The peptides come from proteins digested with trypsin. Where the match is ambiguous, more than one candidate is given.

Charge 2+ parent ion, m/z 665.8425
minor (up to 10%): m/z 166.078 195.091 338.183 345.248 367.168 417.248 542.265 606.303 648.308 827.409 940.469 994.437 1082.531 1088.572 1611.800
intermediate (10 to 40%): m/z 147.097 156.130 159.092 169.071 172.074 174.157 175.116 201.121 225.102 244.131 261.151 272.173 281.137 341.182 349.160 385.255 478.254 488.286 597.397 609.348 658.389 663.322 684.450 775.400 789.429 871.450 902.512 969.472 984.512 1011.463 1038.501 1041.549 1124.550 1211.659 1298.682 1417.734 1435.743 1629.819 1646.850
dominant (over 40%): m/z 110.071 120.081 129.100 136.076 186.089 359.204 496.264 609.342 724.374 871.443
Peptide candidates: {"GNAGEIMGIAGVGGK": "90%"}
Modifications: none; Elemental formula: C55H95N17O19S; Explained intensity: 12%; Backbone bonds with an ion: 8 of 14; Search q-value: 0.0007; Neutral mass: 1329.670 Da; Residues the ladder does not order: G1-N2, G4-E5, G8-I9, G11-V12, G13-K15
Assigned peaks: 172.074 is b2, 225.102 is b3-H2O, 244.131 is y3-NH3, 261.151 is y3, 417.248 is y5, 488.286 is y6, 542.265 is b6, 658.389 is y8, 789.429 is y9, 902.512 is y10, 1088.572 is y12